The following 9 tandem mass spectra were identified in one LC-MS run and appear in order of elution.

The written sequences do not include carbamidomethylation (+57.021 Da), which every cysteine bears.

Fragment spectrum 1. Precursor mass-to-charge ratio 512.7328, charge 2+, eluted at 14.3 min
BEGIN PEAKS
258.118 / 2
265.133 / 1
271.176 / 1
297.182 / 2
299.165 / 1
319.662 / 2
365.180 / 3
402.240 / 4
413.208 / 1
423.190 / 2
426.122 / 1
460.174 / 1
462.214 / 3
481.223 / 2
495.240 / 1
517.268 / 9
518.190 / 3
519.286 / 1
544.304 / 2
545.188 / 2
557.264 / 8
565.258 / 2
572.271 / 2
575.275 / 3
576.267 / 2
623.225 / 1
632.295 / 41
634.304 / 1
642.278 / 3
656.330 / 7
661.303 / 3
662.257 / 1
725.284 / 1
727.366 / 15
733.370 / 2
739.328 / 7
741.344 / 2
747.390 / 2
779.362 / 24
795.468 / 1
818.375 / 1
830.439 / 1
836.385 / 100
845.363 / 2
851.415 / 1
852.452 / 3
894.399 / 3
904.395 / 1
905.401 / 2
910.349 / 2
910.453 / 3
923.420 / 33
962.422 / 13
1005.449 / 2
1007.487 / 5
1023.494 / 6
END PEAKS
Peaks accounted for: y3 (402.24) | y4 (517.27) | y5 (632.30) | y6 (779.36) | y7 (836.39) | y8 (923.42) | y8++ (462.21) | b6 (623.23) | y2-NH3 (271.18) | y7-H2O (818.38) | y8-H2O (905.40)
ID: TSGFDDNIR - confident, 99%
Bond coverage: 6 of 8

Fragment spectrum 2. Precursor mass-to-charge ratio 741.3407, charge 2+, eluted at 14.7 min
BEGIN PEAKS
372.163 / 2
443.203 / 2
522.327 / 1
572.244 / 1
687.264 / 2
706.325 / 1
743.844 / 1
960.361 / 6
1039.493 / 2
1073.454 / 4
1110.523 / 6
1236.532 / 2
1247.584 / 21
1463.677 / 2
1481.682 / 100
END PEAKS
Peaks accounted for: y4 (522.33) | y9 (1039.49) | y10 (1110.52) | y11 (1247.58) | b3 (372.16) | b4 (443.20) | b5 (572.24) | b6 (687.26) | b9 (960.36) | b10 (1073.45) | b11 (1236.53) | precursor (1481.68)
ID: AYHAEDSADIYVK - confident, 99%
Bond coverage: 8 of 12

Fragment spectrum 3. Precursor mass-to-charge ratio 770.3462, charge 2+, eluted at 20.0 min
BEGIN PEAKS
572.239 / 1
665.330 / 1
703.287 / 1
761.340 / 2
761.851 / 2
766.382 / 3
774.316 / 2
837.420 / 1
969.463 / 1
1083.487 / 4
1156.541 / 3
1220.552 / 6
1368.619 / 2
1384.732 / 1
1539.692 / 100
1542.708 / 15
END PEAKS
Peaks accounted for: y6 (665.33) | y7 (766.38) | y8 (837.42) | y10 (1083.49) | y11 (1220.55) | b5 (572.24) | b6 (703.29) | b7 (774.32) | precursor-H2O++ (761.34) | precursor-NH3++ (761.85) | precursor (1539.69)
ID: TAFHDMATGNAFTR - probable, 90%
Bond coverage: 6 of 13

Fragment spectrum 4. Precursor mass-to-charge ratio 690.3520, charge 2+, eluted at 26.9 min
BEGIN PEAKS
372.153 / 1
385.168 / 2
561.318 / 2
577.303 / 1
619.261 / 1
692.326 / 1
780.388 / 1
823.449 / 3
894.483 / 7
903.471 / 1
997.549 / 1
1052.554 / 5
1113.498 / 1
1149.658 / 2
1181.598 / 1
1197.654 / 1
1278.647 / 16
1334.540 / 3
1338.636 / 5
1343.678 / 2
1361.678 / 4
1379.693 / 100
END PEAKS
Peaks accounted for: y5 (561.32) | y7 (823.45) | y8 (894.48) | y10 (1052.55) | y11 (1181.60) | y12 (1278.65) | b4 (385.17) | precursor (1379.69)
ID: TPEGTAYVDVLSK - confident, 99%
Bond coverage: 7 of 12

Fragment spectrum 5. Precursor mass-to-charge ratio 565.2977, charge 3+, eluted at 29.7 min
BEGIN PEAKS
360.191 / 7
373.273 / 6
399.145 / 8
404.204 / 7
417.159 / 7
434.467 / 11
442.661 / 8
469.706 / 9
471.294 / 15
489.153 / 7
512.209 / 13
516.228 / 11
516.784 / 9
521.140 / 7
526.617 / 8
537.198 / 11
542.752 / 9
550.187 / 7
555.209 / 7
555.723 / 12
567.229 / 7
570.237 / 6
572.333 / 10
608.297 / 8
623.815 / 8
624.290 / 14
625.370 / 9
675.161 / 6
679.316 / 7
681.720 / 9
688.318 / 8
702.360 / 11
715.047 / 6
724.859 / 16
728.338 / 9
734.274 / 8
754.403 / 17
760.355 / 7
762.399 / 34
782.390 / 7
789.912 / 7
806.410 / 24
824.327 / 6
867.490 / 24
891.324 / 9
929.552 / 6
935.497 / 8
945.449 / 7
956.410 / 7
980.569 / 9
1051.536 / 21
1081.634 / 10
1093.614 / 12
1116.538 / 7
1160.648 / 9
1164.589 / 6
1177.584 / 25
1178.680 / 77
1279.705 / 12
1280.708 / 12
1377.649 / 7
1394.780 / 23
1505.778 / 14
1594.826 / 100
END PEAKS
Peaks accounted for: y5 (625.37) | y6 (754.40) | y7 (867.49) | y8 (980.57) | y9 (1081.63) | y10 (1178.68) | y11 (1279.71) | y12 (1394.78) | y13++ (762.40) | y14 (1594.83) | b5 (516.23) | y10-H2O (1160.65) | y13-H2O (1505.78) | b10-H2O (1051.54) | internal AEDT (417.16) | y11 isotope (1280.71)
ID: VAEDTPTLLEHDIIK - confident, 99%
Bond coverage: 10 of 14

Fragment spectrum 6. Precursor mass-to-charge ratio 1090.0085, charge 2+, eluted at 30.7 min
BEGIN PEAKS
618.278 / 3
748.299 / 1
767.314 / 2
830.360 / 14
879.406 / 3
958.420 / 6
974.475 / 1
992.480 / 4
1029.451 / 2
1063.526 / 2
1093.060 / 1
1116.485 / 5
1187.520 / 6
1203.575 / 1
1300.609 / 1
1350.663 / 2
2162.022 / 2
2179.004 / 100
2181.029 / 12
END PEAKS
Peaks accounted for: y6 (618.28) | y8 (830.36) | y9 (958.42) | y10 (1029.45) | y11 (1116.49) | y12 (1187.52) | y13 (1300.61) | b8 (879.41) | b9 (992.48) | b10 (1063.53) | b9-H2O (974.48) | b12-H2O (1203.58) | precursor (2179.00)
ID: TSEGYEVLIASAQPDPSSGDR - probable, 90%
Bond coverage: 7 of 20

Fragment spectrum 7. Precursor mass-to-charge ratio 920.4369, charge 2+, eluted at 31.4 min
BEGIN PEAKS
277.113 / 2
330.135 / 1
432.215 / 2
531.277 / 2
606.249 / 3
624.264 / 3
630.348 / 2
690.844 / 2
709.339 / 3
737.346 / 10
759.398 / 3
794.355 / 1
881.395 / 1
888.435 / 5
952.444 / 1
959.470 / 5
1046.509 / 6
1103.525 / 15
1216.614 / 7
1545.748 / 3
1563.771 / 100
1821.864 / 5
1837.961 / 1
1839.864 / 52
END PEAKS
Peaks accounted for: y3 (432.22) | y4 (531.28) | y5 (630.35) | y6 (759.40) | y7 (888.44) | y8 (959.47) | y9 (1046.51) | y10 (1103.53) | y11 (1216.61) | y14 (1563.77) | b2 (277.11) | b5 (624.26) | b6 (737.35) | b7 (794.36) | b8 (881.40) | b9 (952.44) | y14-H2O (1545.75) | b5-H2O (606.25) | precursor (1839.86)
ID: FEPSYLGSAEEVVQER - confident, 99%
Bond coverage: 10 of 15

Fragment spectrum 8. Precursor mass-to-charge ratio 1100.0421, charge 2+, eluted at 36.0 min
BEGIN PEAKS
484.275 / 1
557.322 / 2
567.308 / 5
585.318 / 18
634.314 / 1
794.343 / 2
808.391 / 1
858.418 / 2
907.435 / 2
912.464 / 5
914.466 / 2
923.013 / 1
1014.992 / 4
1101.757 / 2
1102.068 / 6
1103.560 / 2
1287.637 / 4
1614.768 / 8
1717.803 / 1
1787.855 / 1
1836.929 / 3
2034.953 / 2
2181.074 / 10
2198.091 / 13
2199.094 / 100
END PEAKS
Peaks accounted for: y5 (634.31) | y6 (794.34) | y7 (907.44) | y9 (1103.56) | y11 (1287.64) | y14 (1614.77) | y15++ (858.42) | y18++ (1014.99) | b5 (484.28) | b6 (585.32) | b9 (912.46) | b6-H2O (567.31) | b19-H2O (2034.95) | precursor (2199.09)
ID: AVLEATPETPSPVICMIENK - probable, 90%
Bond coverage: 8 of 19

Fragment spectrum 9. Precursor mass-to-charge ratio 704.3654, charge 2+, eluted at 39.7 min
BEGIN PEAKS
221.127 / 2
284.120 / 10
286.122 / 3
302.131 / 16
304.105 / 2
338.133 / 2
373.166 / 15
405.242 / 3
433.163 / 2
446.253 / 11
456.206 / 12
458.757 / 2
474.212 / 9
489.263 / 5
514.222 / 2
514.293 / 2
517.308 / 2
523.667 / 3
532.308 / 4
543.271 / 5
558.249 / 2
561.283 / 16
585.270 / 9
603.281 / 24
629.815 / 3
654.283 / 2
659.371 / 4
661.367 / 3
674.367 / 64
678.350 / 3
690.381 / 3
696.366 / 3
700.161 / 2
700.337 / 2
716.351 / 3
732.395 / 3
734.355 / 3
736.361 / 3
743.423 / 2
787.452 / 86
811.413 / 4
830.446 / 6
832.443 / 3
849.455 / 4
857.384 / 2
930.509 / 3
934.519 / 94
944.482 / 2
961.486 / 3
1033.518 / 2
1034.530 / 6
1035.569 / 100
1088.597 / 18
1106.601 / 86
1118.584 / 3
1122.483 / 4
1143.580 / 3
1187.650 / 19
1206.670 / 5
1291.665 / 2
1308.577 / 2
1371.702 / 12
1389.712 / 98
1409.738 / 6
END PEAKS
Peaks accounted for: y4 (446.25) | y5 (561.28) | y6 (674.37) | y7 (787.45) | y8 (934.52) | y9 (1035.57) | y10 (1106.60) | b3 (302.13) | b4 (373.17) | b5 (474.21) | b7 (734.36) | b10 (1033.52) | y5-H2O (543.27) | y8-H2O++ (458.76) | y10-H2O (1088.60) | y11-H2O (1187.65) | b3-H2O (284.12) | b5-H2O (456.21) | b6-H2O (603.28) | b7-H2O (716.35) | b9-H2O (944.48)
ID: DSVATFLLDAVEK - confident, 99%
Bond coverage: 8 of 12

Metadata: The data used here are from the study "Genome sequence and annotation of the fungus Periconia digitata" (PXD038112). Sample organism: Periconia digitata. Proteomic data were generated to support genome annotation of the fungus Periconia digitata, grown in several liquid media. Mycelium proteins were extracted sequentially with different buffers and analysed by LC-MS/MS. Recorded for this sample: strain: Y3 (CNCM I-4278); material: mycelium. Protease for the digest: trypsin. Run on timsTOF Pro.